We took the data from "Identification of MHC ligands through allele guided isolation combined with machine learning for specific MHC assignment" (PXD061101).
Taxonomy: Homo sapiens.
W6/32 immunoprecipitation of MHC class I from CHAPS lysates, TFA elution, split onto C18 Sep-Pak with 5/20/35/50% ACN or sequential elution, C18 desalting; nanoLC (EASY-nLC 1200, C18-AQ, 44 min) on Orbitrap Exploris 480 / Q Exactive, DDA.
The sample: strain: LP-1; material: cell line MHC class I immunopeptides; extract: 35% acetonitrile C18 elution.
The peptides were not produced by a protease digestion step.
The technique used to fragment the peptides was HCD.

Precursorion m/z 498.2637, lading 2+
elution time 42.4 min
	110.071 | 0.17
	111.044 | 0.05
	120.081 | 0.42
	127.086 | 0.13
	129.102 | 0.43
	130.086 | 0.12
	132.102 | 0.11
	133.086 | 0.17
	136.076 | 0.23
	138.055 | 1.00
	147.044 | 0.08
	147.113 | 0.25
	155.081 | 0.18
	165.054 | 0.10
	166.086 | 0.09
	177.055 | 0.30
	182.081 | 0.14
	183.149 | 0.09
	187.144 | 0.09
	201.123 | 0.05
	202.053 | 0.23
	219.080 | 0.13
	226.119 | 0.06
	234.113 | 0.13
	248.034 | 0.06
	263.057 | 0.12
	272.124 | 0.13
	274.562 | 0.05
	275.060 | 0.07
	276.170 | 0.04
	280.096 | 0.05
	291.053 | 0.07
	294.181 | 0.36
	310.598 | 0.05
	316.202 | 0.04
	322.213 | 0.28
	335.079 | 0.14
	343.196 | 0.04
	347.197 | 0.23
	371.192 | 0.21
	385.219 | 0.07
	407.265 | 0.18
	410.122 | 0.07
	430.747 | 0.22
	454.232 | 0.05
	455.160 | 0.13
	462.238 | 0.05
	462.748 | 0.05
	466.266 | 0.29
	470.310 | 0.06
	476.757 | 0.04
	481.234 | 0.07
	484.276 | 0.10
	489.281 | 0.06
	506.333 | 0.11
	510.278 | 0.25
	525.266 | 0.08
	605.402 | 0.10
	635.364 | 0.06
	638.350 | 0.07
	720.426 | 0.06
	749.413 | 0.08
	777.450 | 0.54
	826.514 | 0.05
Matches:
  AM(ox)GDVVIFK: high, 99%
Elemental formula: C45H74N10O13S
Matched intensity: 42%
Cleavages seen: 8 of 8
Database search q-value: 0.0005
Protein match: Protein TASOR (TASOR, Q9UK61)
Species: Homo sapiens
Peak assignments: 120.081 -> imm F, 129.102 -> y1-H2O, 130.086 -> y1-NH3, 147.113 -> y1, 155.081 -> b2-CH4SO, 219.080 -> b2, 272.124 -> GDV internal, 276.170 -> y2-H2O, 294.181 -> y2, 371.192 -> GDVV internal, 407.265 -> y3, 430.747 -> y8-CH4SO++, 454.232 -> y8-NH3++, 462.748 -> y8++, 466.266 -> precursor-CH4SO++, 506.333 -> y4, 525.266 -> b6-CH4SO, 605.402 -> y5, 638.350 -> b7-CH4SO, 720.426 -> y6, 777.450 -> y7